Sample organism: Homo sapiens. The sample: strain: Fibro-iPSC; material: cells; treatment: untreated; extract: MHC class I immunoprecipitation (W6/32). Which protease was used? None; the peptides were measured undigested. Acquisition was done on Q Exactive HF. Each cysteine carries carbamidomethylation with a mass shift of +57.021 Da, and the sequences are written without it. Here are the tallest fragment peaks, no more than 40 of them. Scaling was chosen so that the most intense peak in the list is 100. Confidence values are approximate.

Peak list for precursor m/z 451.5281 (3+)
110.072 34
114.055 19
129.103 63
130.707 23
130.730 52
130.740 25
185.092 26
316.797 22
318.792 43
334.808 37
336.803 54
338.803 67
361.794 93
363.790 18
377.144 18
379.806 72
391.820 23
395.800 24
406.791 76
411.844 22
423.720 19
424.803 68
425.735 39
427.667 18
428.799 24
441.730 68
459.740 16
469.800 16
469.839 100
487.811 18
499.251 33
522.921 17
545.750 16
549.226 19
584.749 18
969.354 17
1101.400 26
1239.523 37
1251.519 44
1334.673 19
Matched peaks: y6++ (377.14) | y7++ (427.67) | y8 (969.35) | y9++ (549.23) | y10++ (584.75) | y11 (1239.52) | b1 (114.06) | b2 (185.09) | b5 (499.25) | H immonium (110.07)
Rank 1: [+42.0106]-AAAKDTHEDHDT (99%)
Mods: acetylation on the N-terminus; Elemental formula: C54H81N17O24; Calculated monoisotopic mass: 1351.5640 Da; Precursor mass error: -1.2 ppm; Explained intensity: 17%; Protein: Ran-specific GTPase-activating protein (RANBP1, P43487); Protein positions: 2-13; Organism: Homo sapiens; Order not shown by the fragments: H7-T12